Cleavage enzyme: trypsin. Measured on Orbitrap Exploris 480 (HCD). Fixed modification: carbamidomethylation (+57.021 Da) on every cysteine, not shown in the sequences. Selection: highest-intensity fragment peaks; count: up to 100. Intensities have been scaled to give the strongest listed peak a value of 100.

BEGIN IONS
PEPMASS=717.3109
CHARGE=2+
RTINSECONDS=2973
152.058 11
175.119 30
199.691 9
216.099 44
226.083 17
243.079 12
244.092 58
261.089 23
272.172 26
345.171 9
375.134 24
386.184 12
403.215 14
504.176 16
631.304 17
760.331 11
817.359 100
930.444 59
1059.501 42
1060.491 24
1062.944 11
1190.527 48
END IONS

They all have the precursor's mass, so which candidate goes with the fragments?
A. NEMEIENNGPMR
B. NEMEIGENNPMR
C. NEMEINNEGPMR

The peptide is NEMEIGENNPMR (B). Ion types: b and y; matched: 9 for A, 11 for B and 9 for C.

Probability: 0.99
Assigned peaks: 175.119: y1, 403.215: y3, 631.304: y5, 760.331: y6, 817.359: y7, 930.444: y8, 1059.501: y9, 1190.527: y10, 244.092: b2, 375.134: b3, 504.176: b4, 386.184: y3-17, 226.083: b2-18, 216.099: a2, 243.079: int(EM-18), 261.089: int(EM)